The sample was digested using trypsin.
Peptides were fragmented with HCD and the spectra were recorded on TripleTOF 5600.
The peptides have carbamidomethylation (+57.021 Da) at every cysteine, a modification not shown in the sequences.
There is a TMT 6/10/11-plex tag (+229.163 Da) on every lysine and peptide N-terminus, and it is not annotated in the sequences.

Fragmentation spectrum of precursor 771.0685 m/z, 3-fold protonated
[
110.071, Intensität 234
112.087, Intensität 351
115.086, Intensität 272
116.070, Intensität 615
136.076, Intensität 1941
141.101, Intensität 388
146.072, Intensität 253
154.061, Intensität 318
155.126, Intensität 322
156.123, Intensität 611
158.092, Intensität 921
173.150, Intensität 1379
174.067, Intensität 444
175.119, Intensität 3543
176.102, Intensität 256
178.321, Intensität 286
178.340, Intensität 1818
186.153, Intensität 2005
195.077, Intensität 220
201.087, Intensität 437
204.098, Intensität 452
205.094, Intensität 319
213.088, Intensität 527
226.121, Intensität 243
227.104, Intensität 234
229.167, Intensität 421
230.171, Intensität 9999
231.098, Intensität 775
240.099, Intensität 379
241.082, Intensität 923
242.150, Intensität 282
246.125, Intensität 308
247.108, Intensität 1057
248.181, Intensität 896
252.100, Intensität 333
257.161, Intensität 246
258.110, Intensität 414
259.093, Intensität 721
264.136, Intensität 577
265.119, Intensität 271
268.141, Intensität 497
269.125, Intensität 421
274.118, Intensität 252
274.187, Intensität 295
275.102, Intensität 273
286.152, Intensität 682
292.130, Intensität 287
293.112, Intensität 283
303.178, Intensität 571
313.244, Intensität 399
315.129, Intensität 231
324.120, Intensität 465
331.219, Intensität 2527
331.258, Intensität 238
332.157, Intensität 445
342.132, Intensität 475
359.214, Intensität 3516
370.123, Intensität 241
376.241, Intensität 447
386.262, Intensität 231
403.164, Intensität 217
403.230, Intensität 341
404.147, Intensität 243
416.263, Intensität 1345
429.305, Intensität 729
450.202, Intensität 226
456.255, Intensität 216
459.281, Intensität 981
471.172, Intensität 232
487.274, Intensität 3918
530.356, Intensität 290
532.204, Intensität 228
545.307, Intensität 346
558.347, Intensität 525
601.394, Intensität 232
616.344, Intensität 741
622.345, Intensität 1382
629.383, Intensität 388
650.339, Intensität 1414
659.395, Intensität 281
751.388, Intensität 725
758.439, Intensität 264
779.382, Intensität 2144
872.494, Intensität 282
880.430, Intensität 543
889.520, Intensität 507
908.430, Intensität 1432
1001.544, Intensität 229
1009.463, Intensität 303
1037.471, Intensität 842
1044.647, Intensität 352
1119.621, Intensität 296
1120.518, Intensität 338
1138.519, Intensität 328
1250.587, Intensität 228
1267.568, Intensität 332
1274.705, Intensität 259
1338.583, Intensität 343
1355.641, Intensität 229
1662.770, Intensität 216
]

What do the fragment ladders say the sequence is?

Neutral mass 2310.184 Da (precursor m/z 771.0685, 3+).

In the y series, reading runs from the C-terminus and begins at water plus a proton (19.018):
y1 175.119: +156.101 = R
y2 303.178: +128.059 = Q
y3 416.263: +113.085 = L/I
y4 545.307: +129.044 = E
y5 616.344: +71.037 = A
y7 1044.647: +428.303 = a gap (could be A + K(+229.16), in either order)
From the final y ion to the whole peptide (MH+): 1266.54 = a gap that this step does not resolve

b ladder, starting at 1.007 for a proton, read from the N-terminus:
b1 359.214: +358.207 = E with the terminal +229.16
b2 487.274: +128.060 = Q
b3 650.339: +163.065 = Y
b4 779.382: +129.043 = E
b5 908.430: +129.048 = E
b6 1037.471: +129.041 = E
b7 1138.519: +101.048 = T
b8 1267.568: +129.049 = E

The steps fix EQYEEETE[gap 428.303]AELQR, where a mass stands for residues that they leave open. L = Leu or Ile.

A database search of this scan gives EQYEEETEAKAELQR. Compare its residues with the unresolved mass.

428.303 = AK(+229.16) (calculated 428.295)
Calculated mass 2310.175 Da; observed 2310.184 Da.

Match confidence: confident, 99%
Assigned peaks: 175.119 y1; 303.178 y2; 416.263 y3; 545.307 y4; 616.344 y5; 1044.647 y7; 359.214 b1; 487.274 b2; 650.339 b3; 779.382 b4; 908.430 b5; 1037.471 b6; 1138.519 b7; 1267.568 b8; 1338.583 b9; 158.092 y1-NH3; 286.152 y2-NH3; 1120.518 b7-H2O; 331.219 a1; 459.281 a2; 622.345 a3; 751.388 a4; 880.430 a5; 201.087 EA internal; 213.088 ET-H2O internal; 231.098 ET internal; 241.082 EE-H2O internal; 242.150 LQ internal; 259.093 EE internal; 264.136 QY-CO internal; 292.130 QY internal; 429.305 AK internal; 558.347 EAK internal; 629.383 EAKA internal; 659.395 TEAK internal; 112.087 R-NH3 immonium; 136.076 Y immonium; 230.171 tag ion